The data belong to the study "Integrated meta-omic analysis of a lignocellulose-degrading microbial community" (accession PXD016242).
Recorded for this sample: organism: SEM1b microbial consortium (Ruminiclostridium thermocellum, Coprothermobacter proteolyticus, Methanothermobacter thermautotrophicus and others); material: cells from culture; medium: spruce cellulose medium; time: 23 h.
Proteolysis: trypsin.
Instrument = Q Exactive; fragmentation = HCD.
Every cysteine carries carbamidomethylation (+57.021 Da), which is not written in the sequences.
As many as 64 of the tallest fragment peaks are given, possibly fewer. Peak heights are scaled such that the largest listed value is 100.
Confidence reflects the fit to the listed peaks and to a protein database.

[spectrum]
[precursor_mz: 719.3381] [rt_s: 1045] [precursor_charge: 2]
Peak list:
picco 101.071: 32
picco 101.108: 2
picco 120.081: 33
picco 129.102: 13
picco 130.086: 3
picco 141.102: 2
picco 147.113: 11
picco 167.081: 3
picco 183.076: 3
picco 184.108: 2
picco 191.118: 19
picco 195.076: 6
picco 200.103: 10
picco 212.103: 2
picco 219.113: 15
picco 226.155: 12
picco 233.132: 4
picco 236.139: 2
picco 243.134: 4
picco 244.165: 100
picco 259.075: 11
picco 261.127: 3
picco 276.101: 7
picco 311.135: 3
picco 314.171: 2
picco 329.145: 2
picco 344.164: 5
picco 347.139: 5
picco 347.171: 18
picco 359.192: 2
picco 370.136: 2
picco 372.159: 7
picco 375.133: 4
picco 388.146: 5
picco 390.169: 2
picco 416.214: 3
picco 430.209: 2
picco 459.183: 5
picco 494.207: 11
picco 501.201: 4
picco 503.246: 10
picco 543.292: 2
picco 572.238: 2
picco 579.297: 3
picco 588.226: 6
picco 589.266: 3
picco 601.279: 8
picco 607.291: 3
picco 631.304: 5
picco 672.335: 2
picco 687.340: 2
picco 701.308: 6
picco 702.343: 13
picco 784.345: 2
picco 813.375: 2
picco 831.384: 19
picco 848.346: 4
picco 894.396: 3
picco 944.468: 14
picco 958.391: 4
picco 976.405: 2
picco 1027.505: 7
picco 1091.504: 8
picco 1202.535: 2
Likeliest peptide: FAQM[+15.9949]IEAQSGDPK
How sure: 0.99
Mods: oxidation on M4
Elemental formula: C61H96N16O22S
Mass error: +0.7 ppm
Matched intensity: 84%
Cleavages seen: 11 of 12
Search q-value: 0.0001
Protein match: thymidine phosphorylase (pdp, B5Y8P2)
Protein's organism: Coprothermobacter proteolyticus
Precursor neutral mass: 1436.662 Da
Order not fixed by the main ion series: F1-A2
Fragment matches:
101.071,imm. Q
101.108,imm. K
120.081,imm. F
129.102,y1-H2O
130.086,y1-NH3
147.113,y1
191.118,a2
200.103,int AQ
219.113,b2
226.155,y2-H2O
233.132,int M[+15.9949]I-CO
243.134,int IE
244.165,y2
261.127,int M[+15.9949]I
276.101,int QM[+15.9949]
311.135,int EAQ-H2O
314.171,int IEA
329.145,int EAQ
347.139,int AQM[+15.9949]
347.171,b3
359.192,y3
372.159,int M[+15.9949]IE-H2O
388.146,int QSGD
390.169,int M[+15.9949]IE
416.214,y4
430.209,b4-CH4SO
494.207,b4
503.246,y5
543.292,b5-CH4SO
579.297,a5
601.279,y11-H2O++
607.291,b5
631.304,y6
672.335,b6-CH4SO
687.340,prec-CH4SO++
702.343,y7
813.375,y8-H2O
831.384,y8
944.468,y9
1027.505,y10-CH4SO
1091.504,y10
1202.535,y11-NH3